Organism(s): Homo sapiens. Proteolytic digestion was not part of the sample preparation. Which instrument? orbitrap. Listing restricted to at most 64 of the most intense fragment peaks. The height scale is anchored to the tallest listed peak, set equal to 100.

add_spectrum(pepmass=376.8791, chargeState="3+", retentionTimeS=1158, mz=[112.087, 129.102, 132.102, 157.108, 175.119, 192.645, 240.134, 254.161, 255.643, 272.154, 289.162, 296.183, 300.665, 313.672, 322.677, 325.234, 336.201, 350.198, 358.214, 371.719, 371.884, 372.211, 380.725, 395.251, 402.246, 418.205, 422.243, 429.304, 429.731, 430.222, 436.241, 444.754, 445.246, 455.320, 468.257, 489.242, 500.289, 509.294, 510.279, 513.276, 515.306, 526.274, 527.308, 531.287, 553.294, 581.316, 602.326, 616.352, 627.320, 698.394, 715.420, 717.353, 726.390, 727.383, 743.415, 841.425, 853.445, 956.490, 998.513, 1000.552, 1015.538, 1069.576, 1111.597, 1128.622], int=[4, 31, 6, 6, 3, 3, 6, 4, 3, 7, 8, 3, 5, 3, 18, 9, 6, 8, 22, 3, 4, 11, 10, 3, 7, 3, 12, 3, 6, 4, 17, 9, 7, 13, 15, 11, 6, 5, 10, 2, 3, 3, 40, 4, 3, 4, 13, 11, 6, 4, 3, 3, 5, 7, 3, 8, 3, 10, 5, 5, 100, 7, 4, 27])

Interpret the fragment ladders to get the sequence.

The precursor, m/z 376.8791 with charge state 3+, has neutral mass 1127.615 Da.

We read the y series from the C-terminus, starting from water plus a proton (19.018):
y1 132.102: +113.084 = L/I
y3 402.246: +270.144 = a mass that would fit N + R
y4 531.287: +129.041 = E
y5 602.326: +71.039 = A
y6 717.353: +115.027 = D
Whole peptide (MH+) minus the last y ion: 411.27 = a gap (residues unknown)

Reading the b ions from the N-terminus, with a proton (1.007) as the start:
b? 527.308: +526.301 = a gap (residues unknown)
b? 727.383: +200.075 = a mass that would fit A + E, or C + P
b? 841.425: +114.042 = N
Taking water and the last b ion from MH+ leaves 269.19 = a mass that would fit L/I + R

Joining the ladders at b 841.425 and y 132.102: 156.10 = R

That gives <gap 411.27>DAENRL; these steps do not settle the rest. L stands for leucine or isoleucine, which have the same mass.

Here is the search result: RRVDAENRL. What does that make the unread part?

Gap 411.27 -> RRV (411.271)
Its calculated mass is 1127.616 Da, and the precursor gives 1127.615.

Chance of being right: 99%
Explained peaks: {"immonium R-NH3": 112.087, "y1": 132.102, "b2²⁺": 157.108, "b4-NH3²⁺": 255.643, "b2-NH3": 296.183, "b3-NH3": 395.251, "y3": 402.246, "b4-H2O": 509.294, "b4-NH3": 510.279, "y4-H2O": 513.276, "b4": 527.308, "y4": 531.287, "b5-NH3": 581.316, "y5": 602.326, "y6": 717.353, "b6": 727.383, "b7": 841.425, "parent": 1128.622}